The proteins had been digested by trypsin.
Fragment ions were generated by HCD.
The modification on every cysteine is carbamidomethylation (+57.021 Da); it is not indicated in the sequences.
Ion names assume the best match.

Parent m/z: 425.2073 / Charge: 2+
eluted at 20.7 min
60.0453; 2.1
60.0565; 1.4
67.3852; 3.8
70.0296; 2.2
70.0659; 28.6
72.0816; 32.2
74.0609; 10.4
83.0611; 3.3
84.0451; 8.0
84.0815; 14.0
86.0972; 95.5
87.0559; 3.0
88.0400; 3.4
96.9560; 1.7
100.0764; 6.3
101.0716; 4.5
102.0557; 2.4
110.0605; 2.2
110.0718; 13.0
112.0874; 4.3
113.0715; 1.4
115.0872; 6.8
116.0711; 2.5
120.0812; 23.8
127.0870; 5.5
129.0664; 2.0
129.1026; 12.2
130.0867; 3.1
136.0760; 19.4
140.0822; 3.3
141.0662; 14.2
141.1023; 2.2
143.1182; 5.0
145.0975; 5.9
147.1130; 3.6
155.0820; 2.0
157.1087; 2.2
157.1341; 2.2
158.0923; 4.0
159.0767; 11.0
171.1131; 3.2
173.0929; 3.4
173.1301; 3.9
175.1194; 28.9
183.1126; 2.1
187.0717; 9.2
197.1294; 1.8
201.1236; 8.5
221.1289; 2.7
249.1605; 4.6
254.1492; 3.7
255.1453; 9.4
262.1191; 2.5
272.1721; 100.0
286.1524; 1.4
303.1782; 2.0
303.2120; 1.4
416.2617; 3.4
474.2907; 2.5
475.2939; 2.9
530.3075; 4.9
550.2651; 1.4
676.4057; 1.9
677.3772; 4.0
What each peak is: y1 175.1194, y2 272.1721, y4 550.2651, b2 187.0717, y1-H2O 157.1087, y1-NH3 158.0923, y2-NH3 255.1453, a2 159.0767, P immonium 70.0659, L/I immonium 86.0972, D immonium 88.0400, R-NH3 immonium 112.0874, Y immonium 136.0760
Likeliest peptide: ADLYN[Deamidated]PR
Match probability: 0.95
Modifications: deamidation on N5
Theoretical neutral mass: 848.4028 Da
Bonds covered: 4 of 6
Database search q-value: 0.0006
Measured neutral mass: 848.400 Da
Residues whose order the peaks leave open: A1-D2, Y4-N5